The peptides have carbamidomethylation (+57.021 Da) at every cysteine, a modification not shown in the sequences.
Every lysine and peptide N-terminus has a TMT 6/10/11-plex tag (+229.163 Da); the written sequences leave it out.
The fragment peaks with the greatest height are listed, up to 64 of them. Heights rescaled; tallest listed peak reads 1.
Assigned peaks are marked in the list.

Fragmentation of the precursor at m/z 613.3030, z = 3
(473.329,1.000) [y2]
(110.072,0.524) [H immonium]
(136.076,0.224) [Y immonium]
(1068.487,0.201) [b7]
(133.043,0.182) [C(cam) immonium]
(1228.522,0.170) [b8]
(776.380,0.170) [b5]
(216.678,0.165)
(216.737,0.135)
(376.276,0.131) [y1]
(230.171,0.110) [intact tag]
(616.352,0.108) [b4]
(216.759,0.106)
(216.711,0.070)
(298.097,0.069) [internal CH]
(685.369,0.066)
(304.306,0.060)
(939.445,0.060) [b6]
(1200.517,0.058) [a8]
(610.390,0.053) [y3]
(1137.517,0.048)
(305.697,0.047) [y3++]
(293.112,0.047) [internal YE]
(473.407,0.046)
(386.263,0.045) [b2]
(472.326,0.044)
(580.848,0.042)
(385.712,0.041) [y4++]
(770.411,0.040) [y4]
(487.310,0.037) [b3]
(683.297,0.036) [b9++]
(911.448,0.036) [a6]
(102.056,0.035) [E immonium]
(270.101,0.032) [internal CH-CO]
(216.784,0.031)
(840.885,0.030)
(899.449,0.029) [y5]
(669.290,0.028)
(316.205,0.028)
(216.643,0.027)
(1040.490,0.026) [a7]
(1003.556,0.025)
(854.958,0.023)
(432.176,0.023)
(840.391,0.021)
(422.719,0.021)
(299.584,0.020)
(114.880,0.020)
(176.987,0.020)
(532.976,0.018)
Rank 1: GVTECYECHPK
Confidence: 99%
Modified residues: only the fixed ones
Monoisotopic mass: 1836.8904 Da
Precursor mass error: -1.8 ppm
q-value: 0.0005
From protein: SUMO-activating enzyme subunit 2 (Uba2, B1WC32)
Residues: 154-164
Taxon: Rattus norvegicus
Stretches of unproven order: G1-V2

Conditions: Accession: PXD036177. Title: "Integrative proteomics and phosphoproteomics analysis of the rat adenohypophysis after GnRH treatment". The sample comes from Rattus norvegicus. The sample: material: adenohypophysis; multiplexed conditions: negative control and GnRH (gonadorelin) treated. Proteolysis was carried out with trypsin. Spectra were recorded on Q Exactive HF using HCD fragmentation.